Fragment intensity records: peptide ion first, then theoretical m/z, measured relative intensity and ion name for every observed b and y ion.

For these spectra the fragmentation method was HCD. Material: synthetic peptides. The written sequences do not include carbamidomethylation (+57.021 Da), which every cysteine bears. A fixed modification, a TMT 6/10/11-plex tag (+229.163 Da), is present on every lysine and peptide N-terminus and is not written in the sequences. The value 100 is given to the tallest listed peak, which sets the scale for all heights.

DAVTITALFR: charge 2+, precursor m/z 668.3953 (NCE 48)
(175.119, 100) = y1
(322.187, 13) = y2
(345.197, 71) = b1
(416.234, 59) = b2
(515.303, 71) = b3
(607.356, 11) = y5
(616.350, 82) = b4
(729.434, 25) = b5
(830.482, 17) = b6
(991.594, 23) = y9

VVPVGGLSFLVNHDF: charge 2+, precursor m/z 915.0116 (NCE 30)
(329.239, 53) = b1
(418.172, 56) = y3
(428.307, 100) = b2
(525.360, 2) = b3
(532.215, 43) = y4
(624.428, 16) = b4
(631.283, 18) = y5
(681.450, 7) = b5
(738.471, 10) = b6
(744.367, 8) = y6
(774.959, 22) = b13(2+)
(832.472, 70) = b14(2+)
(851.555, 17) = b7
(891.436, 4) = y7
(938.587, 18) = b8
(978.468, 4) = y8
(1085.656, 25) = b9
(1198.740, 37) = b10
(1205.595, 7) = y11
(1297.808, 38) = b11
(1401.716, 23) = y13
(1411.851, 27) = b12
(1500.785, 8) = y14

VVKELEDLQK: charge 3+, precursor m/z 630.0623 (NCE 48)
(329.239, 100) = b1
(376.276, 72) = y1
(393.286, 12) = b3(2+)
(428.307, 46) = b2
(457.807, 33) = b4(2+)
(504.334, 32) = y2
(514.349, 10) = b5(2+)
(578.871, 12) = b6(2+)
(617.418, 38) = y3
(636.384, 60) = b7(2+)
(730.940, 2) = y8(2+)
(732.445, 14) = y4
(780.474, 2) = y9(2+)
(785.565, 6) = b3
(861.488, 9) = y5
(914.608, 6) = b4
(974.572, 7) = y6
(1103.615, 4) = y7
(1156.734, 3) = b6
(1271.761, 5) = b7

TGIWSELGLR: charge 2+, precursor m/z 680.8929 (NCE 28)
(175.119, 65) = y1
(331.218, 33) = b1
(388.239, 16) = b2
(458.309, 100) = y4
(501.323, 37) = b3
(674.383, 16) = y6
(687.403, 24) = b4
(774.435, 11) = b5
(860.462, 44) = y7
(903.477, 93) = b6
(1016.561, 16) = b7
(1030.568, 41) = y9
(1073.583, 46) = b8
(1186.667, 31) = b9

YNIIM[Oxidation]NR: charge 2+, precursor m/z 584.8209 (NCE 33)
(175.119, 74) = y1
(289.162, 24) = y2
(393.234, 43) = b1
(436.197, 4) = y3
(507.276, 50) = b2
(549.281, 11) = y4
(620.361, 100) = b3
(662.365, 4) = y5
(733.445, 83) = b4
(776.408, 18) = y6
(880.480, 14) = b5
(994.523, 8) = b6

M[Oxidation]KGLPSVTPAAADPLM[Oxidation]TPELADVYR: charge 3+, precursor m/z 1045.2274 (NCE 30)
(175.119, 10) = y1
(437.251, 15) = y3
(452.788, 15) = b4(2+)
(544.831, 10) = b6(2+)
(552.278, 5) = y4
(594.365, 35) = b7(2+)
(644.889, 100) = b8(2+)
(710.861, 40) = y12(2+)
(728.934, 30) = b10(2+)
(736.399, 10) = y6
(764.452, 40) = b11(2+)
(799.971, 30) = b12(2+)
(857.484, 100) = b13(2+)
(904.569, 15) = b4
(906.010, 5) = b14(2+)
(923.456, 20) = y17(2+)
(962.494, 65) = y8
(1036.070, 10) = b16(2+)
(1063.542, 35) = y9
(1086.594, 5) = b17(2+)
(1187.722, 15) = b7
(1210.577, 20) = y10
(1288.770, 35) = b8
(1323.661, 5) = y11
(1420.714, 65) = y12
(1535.741, 10) = y13
(1606.778, 10) = y14
(1713.961, 10) = b13
(1845.905, 5) = y17

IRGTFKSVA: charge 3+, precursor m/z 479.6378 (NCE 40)
(189.123, 50) = y2
(250.181, 100) = b2(2+)
(278.692, 29) = b3(2+)
(329.216, 21) = b4(2+)
(343.254, 88) = b1
(402.750, 21) = b5(2+)
(499.355, 12) = b2
(547.830, 50) = y8(2+)
(581.379, 54) = b6(2+)
(624.895, 38) = b7(2+)
(633.413, 67) = y4
(657.424, 12) = b4
(674.429, 4) = b8(2+)
(780.482, 25) = y5
(804.493, 75) = b5
(881.529, 8) = y6
(938.551, 33) = y7

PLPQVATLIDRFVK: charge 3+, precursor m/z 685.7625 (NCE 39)
(376.276, 33) = y1
(389.760, 71) = y4(2+)
(440.307, 58) = b2
(475.344, 17) = y2
(622.413, 21) = y3
(646.400, 4) = y9(2+)
(665.418, 17) = b4
(695.935, 4) = y10(2+)
(717.438, 8) = b11(2+)
(759.964, 4) = y11(2+)
(764.487, 8) = b5
(778.514, 8) = y4
(808.490, 100) = y12(2+)
(835.524, 8) = b6
(865.032, 8) = y13(2+)
(936.572, 8) = b7
(1049.656, 4) = b8
(1277.767, 8) = b10

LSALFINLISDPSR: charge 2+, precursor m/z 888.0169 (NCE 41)
(175.119, 20) = y1
(262.151, 2) = y2
(343.254, 12) = b1
(359.204, 100) = y3
(430.286, 14) = b2
(501.323, 20) = b3
(561.263, 1) = y5
(614.407, 25) = b4
(674.347, 1) = y6
(761.476, 22) = b5
(787.431, 1) = y7
(874.560, 7) = b6
(901.474, 2) = y8
(988.603, 10) = b7
(1014.558, 2) = y9
(1101.687, 3) = b8
(1161.626, 2) = y10
(1274.710, 2) = y11
(1345.747, 1) = y12
(1416.830, 1) = b11
(1432.779, 3) = y13

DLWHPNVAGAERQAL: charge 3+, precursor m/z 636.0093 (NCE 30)
(345.197, 16) = b1
(391.213, 47) = b4(2+)
(458.281, 26) = b2
(487.299, 5) = y4
(496.761, 63) = b6(2+)
(546.295, 42) = b7(2+)
(563.304, 95) = y11(2+)
(581.814, 21) = b8(2+)
(610.325, 5) = b9(2+)
(631.834, 5) = y12(2+)
(644.361, 74) = b3
(645.843, 5) = b10(2+)
(687.378, 5) = y6
(744.400, 58) = y7
(781.419, 100) = b4
(815.437, 74) = y8
(914.505, 26) = y9
(1028.548, 16) = y10
(1125.601, 26) = y11

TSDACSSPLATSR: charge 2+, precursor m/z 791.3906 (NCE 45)
(175.119, 64) = y1
(262.151, 14) = y2
(331.218, 25) = b1
(363.199, 9) = y3
(418.250, 10) = b2
(434.236, 11) = y4
(533.277, 100) = b3
(547.320, 3) = y5
(604.314, 46) = b4
(644.373, 21) = y6
(731.405, 11) = y7
(764.345, 27) = b5
(818.437, 9) = y8
(851.377, 20) = b6
(938.409, 26) = b7
(978.467, 8) = y9
(1049.504, 32) = y10
(1148.546, 3) = b9
(1164.531, 3) = y11
(1251.563, 6) = y12

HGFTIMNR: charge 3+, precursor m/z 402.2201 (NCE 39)
(175.119, 83) = y1
(184.118, 100) = b1(2+)
(212.629, 19) = b2(2+)
(286.163, 6) = b3(2+)
(289.162, 24) = y2
(336.687, 2) = b4(2+)
(367.229, 56) = b1
(393.229, 2) = b5(2+)
(420.202, 96) = y3
(424.251, 98) = b2
(533.286, 54) = y4
(571.319, 34) = b3
(634.334, 33) = y5
(672.367, 10) = b4
(838.424, 2) = y7